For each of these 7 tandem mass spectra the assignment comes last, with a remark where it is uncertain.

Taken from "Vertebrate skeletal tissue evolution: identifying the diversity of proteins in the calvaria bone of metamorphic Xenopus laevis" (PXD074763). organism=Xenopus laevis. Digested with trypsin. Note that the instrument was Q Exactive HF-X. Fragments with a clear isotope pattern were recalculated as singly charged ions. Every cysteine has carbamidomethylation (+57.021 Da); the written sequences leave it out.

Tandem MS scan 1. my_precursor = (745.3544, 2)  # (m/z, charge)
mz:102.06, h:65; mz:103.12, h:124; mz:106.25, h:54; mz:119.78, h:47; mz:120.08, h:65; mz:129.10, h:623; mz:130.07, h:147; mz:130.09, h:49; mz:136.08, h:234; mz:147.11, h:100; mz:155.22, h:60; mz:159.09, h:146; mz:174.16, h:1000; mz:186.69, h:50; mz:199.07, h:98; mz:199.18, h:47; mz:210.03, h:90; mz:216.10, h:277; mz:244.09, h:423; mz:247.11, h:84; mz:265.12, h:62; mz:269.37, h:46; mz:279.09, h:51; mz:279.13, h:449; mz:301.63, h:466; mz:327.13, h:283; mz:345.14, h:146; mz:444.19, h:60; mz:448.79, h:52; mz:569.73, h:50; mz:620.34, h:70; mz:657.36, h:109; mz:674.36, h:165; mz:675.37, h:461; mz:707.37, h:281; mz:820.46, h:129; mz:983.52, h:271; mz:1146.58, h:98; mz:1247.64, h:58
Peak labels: none made
Shortlist: no confident match

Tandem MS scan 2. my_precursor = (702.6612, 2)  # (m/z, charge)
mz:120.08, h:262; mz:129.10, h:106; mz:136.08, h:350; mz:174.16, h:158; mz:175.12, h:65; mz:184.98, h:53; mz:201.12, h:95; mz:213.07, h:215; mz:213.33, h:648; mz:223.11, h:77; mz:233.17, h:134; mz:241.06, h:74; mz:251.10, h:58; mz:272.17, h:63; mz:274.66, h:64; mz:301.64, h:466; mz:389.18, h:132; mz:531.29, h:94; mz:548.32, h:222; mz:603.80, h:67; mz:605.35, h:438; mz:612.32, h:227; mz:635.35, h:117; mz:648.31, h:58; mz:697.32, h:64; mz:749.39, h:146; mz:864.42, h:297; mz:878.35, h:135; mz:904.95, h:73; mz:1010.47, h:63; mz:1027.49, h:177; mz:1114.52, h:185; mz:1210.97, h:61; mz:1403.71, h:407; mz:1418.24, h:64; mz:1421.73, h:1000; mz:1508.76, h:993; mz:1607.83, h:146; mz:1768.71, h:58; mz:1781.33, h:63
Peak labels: none made
Shortlist: unknown

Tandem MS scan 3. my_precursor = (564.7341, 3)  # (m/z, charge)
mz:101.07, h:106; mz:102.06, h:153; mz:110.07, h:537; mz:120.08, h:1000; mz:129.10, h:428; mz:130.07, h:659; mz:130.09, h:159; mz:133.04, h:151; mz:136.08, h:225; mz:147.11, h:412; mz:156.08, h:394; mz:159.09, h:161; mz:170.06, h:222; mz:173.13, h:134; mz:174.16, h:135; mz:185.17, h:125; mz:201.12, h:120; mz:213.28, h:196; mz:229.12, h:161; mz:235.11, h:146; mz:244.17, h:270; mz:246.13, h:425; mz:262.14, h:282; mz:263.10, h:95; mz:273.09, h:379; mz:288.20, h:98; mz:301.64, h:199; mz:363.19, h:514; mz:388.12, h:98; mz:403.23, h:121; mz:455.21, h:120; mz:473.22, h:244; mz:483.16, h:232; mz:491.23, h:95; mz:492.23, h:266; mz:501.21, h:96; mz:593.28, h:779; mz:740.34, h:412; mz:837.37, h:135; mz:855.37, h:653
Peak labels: none made
Shortlist: unassigned

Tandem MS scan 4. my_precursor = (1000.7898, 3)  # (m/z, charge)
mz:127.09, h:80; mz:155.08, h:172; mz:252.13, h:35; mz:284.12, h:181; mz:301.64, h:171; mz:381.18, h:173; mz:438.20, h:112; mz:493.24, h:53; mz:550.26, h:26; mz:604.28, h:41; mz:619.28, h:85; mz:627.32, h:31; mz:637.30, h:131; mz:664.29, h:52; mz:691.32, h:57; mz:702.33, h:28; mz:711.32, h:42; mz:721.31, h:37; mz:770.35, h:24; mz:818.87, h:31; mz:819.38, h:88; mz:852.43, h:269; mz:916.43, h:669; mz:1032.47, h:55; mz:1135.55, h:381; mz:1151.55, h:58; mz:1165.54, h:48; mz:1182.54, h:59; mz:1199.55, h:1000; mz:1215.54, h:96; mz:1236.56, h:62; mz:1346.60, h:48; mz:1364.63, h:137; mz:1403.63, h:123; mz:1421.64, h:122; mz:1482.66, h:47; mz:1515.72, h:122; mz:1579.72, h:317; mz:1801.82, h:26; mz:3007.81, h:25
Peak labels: a2 127.09, b2 155.08, b3 252.13, int(PGE) 284.12, int(PPGE) 381.18, int(PGEPG) 438.20, b6 493.24, b7 550.26, b8-H2O 619.28, b8 637.30, y18²⁺ 818.87, y9 819.38, y10 916.43, b12 1032.47, y25²⁺ 1182.54, y13 1199.55, b14 1236.56, y29²⁺ 1346.60, b15 1364.63, b16-H2O 1403.63, b16 1421.64, y16 1482.66, y17 1579.72, b20 1801.82
Shortlist: {"GPPGPSGSP[Oxidation]GPQGFQGPPGEPGEPGSSGAMGPR": "very likely", "GPPGPSGSPGP[Oxidation]QGFQGPPGEPGEPGSSGAMGPR": "long shot"}
Localization is not certain.
Modifications: oxidation on P9
Elemental formula: C127H190N38O45S

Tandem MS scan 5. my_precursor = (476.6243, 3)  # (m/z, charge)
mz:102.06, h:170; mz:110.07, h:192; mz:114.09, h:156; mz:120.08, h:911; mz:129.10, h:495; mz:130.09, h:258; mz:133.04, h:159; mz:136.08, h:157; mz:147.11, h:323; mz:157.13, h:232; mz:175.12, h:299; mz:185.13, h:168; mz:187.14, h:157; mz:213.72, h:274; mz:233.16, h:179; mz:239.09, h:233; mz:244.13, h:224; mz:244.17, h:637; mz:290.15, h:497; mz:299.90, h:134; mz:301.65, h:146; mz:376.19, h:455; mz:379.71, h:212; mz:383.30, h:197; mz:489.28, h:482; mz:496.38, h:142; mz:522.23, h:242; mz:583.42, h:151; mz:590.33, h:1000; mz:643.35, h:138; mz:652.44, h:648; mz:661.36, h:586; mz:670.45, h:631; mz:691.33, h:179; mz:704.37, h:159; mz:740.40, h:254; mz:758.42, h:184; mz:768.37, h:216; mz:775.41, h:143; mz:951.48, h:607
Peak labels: y1-H2O 129.10, y1-NH3 130.09, y1 147.11, a2 157.13, b2 185.13, y2 244.17, y5 583.42, b6 643.35
Shortlist: {"ALTSNRTTLLLPK": "very likely"}
Modifications: none
Elemental formula: C63H114N18O19

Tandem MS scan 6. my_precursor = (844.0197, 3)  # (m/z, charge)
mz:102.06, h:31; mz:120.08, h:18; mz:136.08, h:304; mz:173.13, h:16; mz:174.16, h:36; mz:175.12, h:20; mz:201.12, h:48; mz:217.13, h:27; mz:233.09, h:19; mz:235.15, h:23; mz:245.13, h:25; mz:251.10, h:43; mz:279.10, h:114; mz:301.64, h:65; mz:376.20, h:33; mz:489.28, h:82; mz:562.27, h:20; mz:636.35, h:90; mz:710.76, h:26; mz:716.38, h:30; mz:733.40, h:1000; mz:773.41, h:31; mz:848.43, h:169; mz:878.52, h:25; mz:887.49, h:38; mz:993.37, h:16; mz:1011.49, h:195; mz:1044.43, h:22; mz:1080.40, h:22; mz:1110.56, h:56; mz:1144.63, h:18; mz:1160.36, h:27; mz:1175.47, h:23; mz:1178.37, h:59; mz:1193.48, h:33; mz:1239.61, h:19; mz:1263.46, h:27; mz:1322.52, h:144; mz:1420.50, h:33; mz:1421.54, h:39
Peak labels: none made
Shortlist: not identified

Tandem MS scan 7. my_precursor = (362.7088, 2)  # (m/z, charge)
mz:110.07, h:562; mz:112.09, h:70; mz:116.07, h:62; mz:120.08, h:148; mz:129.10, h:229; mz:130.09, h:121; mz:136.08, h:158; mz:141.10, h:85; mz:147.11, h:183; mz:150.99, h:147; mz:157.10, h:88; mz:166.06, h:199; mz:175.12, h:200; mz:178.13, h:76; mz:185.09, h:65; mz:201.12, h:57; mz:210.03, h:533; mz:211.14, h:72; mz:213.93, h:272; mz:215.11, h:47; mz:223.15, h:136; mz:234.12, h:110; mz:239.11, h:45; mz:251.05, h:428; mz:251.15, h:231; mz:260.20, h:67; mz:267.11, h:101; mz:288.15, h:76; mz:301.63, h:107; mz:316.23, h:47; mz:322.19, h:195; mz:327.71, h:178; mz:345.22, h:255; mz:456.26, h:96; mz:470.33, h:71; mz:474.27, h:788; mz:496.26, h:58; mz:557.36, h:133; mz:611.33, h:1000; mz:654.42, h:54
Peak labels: none made
Shortlist: none found